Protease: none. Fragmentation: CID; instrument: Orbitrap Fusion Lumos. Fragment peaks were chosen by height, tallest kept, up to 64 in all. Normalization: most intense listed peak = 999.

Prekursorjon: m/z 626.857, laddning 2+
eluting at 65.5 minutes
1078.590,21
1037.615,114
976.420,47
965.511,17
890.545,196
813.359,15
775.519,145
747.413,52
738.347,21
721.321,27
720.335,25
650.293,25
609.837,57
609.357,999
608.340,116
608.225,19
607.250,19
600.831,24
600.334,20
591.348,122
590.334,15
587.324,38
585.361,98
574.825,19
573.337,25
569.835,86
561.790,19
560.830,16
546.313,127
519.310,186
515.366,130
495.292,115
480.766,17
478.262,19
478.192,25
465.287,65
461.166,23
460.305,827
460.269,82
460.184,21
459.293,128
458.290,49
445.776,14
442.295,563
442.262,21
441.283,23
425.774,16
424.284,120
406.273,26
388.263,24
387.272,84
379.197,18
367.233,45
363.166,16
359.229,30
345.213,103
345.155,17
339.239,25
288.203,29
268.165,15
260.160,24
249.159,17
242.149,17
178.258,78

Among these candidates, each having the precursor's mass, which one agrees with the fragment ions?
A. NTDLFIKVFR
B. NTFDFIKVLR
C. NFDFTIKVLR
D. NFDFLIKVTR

Best fit: B
In terms of matched b and y ions, the counts are 4 for A, 15 for B, 7 for C and 2 for D.

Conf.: 99%
Fragment ions:
ion	m/z
y2	288.203
y3	387.272
y4	515.366
y6	775.519
y6++	388.263
y7	890.545
y7++	445.776
y8	1037.615
y8++	519.310
y9++	569.835
b3	363.166
b4	478.192
b6	738.347
b8	965.511
b9	1078.590
y9-H2O++	560.830
b3-H2O	345.155
b4-H2O	460.184
b4-NH3	461.166
b5-H2O	607.250
b6-H2O	720.335
b6-NH3	721.321